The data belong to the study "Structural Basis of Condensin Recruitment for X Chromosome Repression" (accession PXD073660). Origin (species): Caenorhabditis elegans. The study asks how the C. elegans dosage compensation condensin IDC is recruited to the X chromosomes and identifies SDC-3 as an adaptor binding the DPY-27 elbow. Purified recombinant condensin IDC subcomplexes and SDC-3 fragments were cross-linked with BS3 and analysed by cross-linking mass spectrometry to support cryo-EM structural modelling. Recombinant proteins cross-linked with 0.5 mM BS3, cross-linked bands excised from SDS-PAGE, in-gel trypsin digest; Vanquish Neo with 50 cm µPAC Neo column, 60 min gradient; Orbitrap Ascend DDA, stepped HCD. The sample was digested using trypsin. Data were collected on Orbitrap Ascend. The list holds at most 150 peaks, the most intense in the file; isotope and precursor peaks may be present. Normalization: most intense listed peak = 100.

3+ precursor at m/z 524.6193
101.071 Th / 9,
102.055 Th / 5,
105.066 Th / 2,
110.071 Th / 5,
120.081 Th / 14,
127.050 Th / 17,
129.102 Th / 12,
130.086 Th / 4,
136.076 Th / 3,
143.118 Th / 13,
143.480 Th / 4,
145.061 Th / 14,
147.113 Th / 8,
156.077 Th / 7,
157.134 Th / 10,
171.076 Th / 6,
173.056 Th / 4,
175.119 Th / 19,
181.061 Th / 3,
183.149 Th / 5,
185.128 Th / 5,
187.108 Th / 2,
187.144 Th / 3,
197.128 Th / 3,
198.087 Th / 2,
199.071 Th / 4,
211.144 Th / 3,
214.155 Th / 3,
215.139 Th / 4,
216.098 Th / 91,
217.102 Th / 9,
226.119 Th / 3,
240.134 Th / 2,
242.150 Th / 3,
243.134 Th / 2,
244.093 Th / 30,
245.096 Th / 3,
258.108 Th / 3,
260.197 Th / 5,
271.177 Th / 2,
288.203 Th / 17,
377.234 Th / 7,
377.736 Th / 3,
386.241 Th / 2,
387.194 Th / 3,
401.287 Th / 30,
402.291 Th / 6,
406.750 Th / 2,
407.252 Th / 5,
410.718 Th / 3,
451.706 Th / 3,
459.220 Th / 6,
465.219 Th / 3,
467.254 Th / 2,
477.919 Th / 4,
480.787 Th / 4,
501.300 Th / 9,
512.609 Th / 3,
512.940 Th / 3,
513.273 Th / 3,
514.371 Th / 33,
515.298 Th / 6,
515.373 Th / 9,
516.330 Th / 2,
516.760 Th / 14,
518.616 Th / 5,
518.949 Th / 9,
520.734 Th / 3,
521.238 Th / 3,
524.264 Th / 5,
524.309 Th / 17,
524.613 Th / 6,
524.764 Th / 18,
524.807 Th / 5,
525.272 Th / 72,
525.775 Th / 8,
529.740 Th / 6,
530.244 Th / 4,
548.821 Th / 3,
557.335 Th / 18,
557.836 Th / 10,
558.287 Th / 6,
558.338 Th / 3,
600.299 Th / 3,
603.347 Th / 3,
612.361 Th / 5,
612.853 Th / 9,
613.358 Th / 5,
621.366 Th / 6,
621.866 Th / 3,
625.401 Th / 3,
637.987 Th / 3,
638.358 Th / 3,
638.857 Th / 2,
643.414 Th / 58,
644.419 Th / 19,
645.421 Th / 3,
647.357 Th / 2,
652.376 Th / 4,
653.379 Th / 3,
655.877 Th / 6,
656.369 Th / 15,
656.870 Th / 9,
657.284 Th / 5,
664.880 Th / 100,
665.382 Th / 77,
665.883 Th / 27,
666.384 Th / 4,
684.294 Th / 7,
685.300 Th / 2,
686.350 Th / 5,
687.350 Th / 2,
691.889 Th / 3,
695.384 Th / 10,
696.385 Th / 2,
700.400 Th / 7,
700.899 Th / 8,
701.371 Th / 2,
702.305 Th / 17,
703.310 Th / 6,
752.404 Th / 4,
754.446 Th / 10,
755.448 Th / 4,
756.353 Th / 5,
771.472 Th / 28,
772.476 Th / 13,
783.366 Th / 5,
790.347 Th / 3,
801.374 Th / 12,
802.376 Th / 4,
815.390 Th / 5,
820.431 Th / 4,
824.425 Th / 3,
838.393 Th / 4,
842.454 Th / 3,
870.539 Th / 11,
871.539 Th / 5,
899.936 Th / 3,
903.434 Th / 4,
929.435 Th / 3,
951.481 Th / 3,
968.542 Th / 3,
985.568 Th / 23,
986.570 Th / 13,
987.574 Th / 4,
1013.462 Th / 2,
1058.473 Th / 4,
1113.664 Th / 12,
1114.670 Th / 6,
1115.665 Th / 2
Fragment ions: y1 at 175.119, y2 at 288.203, y3 at 401.287, y4 at 514.371, y5 at 643.414, y6 at 771.472, y6^2 at 386.241, y7 at 870.539, y8 at 985.568, y9 at 1113.664, y9^2 at 557.335, y10^2 at 621.366, y11^2 at 664.880, y12^2 at 700.400, b1 at 173.056, b2 at 244.093, b6 at 702.305, b7 at 801.374, b8 at 929.435, b8^2 at 465.219, b9 at 1058.473, b9^2 at 529.740, y2-NH3 at 271.177, y5-H2O at 625.401, y6-NH3 at 754.446, y6-H2O^2 at 377.234, y8-NH3 at 968.542, y9-NH3^2 at 548.821, y10-H2O^2 at 612.361, y10-NH3^2 at 612.853, y11-H2O^2 at 655.877, y11-NH3^2 at 656.369, y12-NH3^2 at 691.889, b6-H2O at 684.294, b7-H2O at 783.366, b9-H2O^2 at 520.734, a1 at 145.061, a2 at 216.098, prec-H2O^3 at 518.616, internal-EL-CO at 215.139, internal-EL at 243.134, internal-QE at 258.108, internal-SQKD at 459.220, immonium Q at 101.071, immonium E at 102.055, a2 isotope at 217.102, b2 isotope at 245.096, y6-H2O^2 isotope at 377.736, y3 isotope at 402.291, y4 isotope at 515.373, prec-H2O^3 isotope at 518.949, b9-H2O^2 isotope at 521.238, b9^2 isotope at 530.244, y9^2 isotope at 557.836, y9^2 2nd isotope at 558.338, y10-NH3^2 isotope at 613.358, y10^2 isotope at 621.866, y5 isotope at 644.419, y5 2nd isotope at 645.421, y11-NH3^2 isotope at 656.870, y11^2 isotope at 665.382, y11^2 2nd isotope at 665.883, y11^2 3rd isotope at 666.384, b6-H2O isotope at 685.300, y12^2 isotope at 700.899, b6 isotope at 703.310, y6-NH3 isotope at 755.448, y6 isotope at 772.476, b7 isotope at 802.376, y7 isotope at 871.539, y8 isotope at 986.570, y8 2nd isotope at 987.574, y9 isotope at 1114.670, y9 2nd isotope at 1115.665
Likeliest peptide: (+57.02)-DASQKDVQELLLR (0.70); D(+57.02)ASQKDVQELLLR (0.20)
The peaks do not settle the modification site.
Organism: Caenorhabditis elegans